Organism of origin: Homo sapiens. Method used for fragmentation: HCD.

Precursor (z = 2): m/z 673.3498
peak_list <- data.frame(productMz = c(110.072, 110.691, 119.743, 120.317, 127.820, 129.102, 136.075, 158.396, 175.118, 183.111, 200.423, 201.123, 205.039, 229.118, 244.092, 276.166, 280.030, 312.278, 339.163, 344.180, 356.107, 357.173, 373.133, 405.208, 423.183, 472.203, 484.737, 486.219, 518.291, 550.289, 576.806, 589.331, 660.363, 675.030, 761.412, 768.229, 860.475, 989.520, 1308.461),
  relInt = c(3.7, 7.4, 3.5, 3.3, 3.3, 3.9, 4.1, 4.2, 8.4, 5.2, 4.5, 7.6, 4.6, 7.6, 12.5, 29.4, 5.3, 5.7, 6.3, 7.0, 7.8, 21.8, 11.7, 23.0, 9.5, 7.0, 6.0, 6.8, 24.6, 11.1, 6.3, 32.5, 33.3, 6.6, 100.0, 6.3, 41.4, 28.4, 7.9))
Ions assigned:
y1: 175.12
a2: 201.12
b2: 229.12
int DQ: 244.09
y2: 276.17
b3-18: 339.16
int LET: 344.18
b3: 357.17
int DQE: 373.13
y3: 405.21
int DQEV: 472.20
b4: 486.22
y4: 518.29
y10-18^2+: 550.29
y5: 589.33
y6: 660.36
y7: 761.41
y8: 860.48
y9: 989.52
Best hit: IDQEVTAALETR (99%)
Modified residues: none
Precursor error: -2.6 ppm
Organism: Homo sapiens
Observed mass: 1344.685 Da